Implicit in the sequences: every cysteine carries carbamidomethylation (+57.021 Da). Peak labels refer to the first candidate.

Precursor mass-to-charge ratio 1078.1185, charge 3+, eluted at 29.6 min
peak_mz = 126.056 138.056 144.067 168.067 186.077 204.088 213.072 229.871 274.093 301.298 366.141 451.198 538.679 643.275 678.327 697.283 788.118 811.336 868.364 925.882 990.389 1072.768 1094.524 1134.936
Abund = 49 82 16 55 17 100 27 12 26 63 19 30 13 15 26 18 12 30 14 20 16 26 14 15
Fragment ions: 451.20 [y(4)]; 678.33 [y(6) +NL]; 1094.52 [y(10)]; 697.28 [b(12)^2]; 811.34 [b(14)^2 +ID]; 868.36 [b(15)^2 +N]
Match: CPPGFTQ(-nh3)HHTSCIDNNECTSDINLCGSK - very low, 30% or none of these - medium, 70%
Observed mass: 3231.334 Da

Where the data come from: Source organism: Homo sapiens. Conditions of this sample: material: explant culture medium; clinical group: normal (Collins grade 0-1); treatment: no treatment; time: pooled medium days 3-21; medium: low-glucose phenol red-free DMEM. enzyme=trypsin. The measurements used Q Exactive HF-X as the mass spectrometer and HCD for fragmentation.